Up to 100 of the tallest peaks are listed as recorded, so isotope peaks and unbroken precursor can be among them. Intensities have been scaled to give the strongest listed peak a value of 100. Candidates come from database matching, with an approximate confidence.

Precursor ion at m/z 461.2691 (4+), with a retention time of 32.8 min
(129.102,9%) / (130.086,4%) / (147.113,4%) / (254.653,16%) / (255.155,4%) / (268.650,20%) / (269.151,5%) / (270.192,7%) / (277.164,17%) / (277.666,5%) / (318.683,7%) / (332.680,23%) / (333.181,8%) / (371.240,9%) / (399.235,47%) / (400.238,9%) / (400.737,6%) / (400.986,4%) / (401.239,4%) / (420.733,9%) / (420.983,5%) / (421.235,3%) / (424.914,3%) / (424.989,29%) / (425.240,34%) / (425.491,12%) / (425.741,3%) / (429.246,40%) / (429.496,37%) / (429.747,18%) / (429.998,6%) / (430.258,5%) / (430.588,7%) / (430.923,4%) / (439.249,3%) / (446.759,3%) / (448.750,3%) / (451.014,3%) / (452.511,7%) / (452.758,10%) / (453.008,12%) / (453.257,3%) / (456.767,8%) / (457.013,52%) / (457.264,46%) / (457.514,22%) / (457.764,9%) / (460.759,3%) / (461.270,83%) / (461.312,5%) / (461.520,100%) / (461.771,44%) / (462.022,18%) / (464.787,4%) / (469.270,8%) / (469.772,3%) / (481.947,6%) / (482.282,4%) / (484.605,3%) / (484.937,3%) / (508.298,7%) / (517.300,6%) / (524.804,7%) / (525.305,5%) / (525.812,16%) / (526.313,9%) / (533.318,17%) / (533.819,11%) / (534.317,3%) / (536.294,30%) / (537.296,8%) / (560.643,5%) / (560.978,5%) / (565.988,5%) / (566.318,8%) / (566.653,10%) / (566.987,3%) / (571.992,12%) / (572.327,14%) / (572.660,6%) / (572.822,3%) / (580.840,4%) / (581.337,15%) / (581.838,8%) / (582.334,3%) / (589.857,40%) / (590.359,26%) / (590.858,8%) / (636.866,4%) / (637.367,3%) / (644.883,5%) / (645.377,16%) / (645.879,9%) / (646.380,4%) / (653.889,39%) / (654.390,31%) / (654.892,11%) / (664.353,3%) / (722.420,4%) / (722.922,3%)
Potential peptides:
  RLEHQLHERLRLNK - 0.99
Modifications: none
Calculated mass: 1841.0496 Da
Precursor mass error: -1.3 ppm
Intensity explained: 66%
Backbone bonds with an ion: 7 of 13
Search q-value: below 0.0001
Species: Trichoplusia ni
Precursor neutral mass: 1841.047 Da
Order taken from the database: R1-L2, E8-N13
Interpreted peaks: 129.102: y1-H2O, 130.086: y1-NH3, 147.113: y1, 268.650: b4++, 269.151: b4++ isotope, 270.192: b2, 332.680: b5++, 333.181: b5++ isotope, 371.240: a3, 399.235: b3, 400.238: b3 isotope, 401.239: b3 2nd isotope, 448.750: b7-H2O++, 456.767: precursor-H2O++++, 457.013: precursor-NH3++++, 457.264: precursor-NH3++++ isotope, 457.514: precursor-NH3++++ 2nd isotope, 457.764: precursor-NH3++++ 3rd isotope, 461.270: precursor++++, 461.520: precursor++++ isotope, 461.771: precursor++++ 2nd isotope, 462.022: precursor++++ 3rd isotope, 464.787: y7++, 481.947: y11+++, 482.282: y11+++ isotope, 508.298: a4, 524.804: y8-NH3++, 525.305: y8-NH3++ isotope, 533.318: y8++, 533.819: y8++ isotope, 534.317: y8++ 2nd isotope, 536.294: b4, 537.296: b4 isotope, 565.988: b13+++, 566.318: b13+++ isotope, 566.653: b13+++ 2nd isotope, 566.987: b13+++ 3rd isotope, 589.857: y9++, 590.359: y9++ isotope, 590.858: y9++ 2nd isotope, 644.883: y10-H2O++, 645.377: y10-NH3++, 645.879: y10-NH3++ isotope, 646.380: y10-NH3++ 2nd isotope, 653.889: y10++, 654.390: y10++ isotope, 654.892: y10++ 2nd isotope, 664.353: b5, 722.420: y11++, 722.922: y11++ isotope

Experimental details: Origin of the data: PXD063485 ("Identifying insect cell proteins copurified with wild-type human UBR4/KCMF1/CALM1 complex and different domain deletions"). The sample is from Trichoplusia ni. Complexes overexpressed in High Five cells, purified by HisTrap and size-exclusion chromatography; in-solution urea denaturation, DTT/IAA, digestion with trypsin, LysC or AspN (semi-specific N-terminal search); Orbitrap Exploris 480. Conditions of this sample: strain: High Five cells; material: purified recombinant human UBR4/KCMF1/CALM1 complex with copurified insect proteins; extract: HisTrap affinity and size-exclusion purification. Digestion enzyme: trypsin. The instrument in this experiment was Orbitrap Exploris 480; ions were fragmented by HCD.